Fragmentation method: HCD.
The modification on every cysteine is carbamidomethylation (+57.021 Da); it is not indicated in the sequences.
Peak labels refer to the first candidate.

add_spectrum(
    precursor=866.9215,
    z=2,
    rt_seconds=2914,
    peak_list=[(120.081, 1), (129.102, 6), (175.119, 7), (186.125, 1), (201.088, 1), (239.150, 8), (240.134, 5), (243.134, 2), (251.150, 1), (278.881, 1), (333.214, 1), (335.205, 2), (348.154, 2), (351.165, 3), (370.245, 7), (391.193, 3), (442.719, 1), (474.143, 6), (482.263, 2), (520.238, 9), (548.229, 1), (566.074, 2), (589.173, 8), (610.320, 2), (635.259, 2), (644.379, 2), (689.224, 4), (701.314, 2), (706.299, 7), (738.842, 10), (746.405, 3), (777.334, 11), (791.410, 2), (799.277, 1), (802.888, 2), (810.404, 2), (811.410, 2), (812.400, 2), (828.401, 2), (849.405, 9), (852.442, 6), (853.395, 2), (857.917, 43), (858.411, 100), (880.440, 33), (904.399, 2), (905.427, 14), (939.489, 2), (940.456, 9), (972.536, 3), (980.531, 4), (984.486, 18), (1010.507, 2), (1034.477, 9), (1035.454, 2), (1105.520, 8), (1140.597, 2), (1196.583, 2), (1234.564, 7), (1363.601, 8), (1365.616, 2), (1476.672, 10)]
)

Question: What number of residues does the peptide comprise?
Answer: 15 amino acid residues.

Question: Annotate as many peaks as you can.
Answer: y1 175.119, EA internal 201.088, b2-H2O 239.150, b2-NH3 240.134, LE internal 243.134, b3 370.245, y3 391.193, b4-NH3 482.263, y4 520.238, b5-H2O 610.320, y5 635.259, y6 706.299, y13 2+ 738.842, y7 777.334, y14 2+ 802.888, b7-H2O 810.404, b7-H2O iso1 811.410, b7 828.401, prec-H2O 2+ 857.917, prec-NH3 2+ 858.411, y8 905.427, b8-NH3 939.489, b9-NH3 1010.507, y9 1034.477, y10 1105.520, b11-NH3 1196.583, y11 1234.564, y12 1363.601, y13 1476.672

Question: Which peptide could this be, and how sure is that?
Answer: QKLEEAEKAADESER
ID confidence: confident

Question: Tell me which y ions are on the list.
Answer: y1, y3, y4, y5, y6, y7, y8, y9, y10, y11, y12, y13 and y14.

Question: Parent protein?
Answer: Tropomyosin beta chain (TPM2, P07951), residues 111 to 125; number of other genes with the same peptide: 3.

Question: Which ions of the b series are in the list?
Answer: b3 and b7.

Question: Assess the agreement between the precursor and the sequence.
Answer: The computed m/z is 866.9210; the error is therefore +0.5 ppm.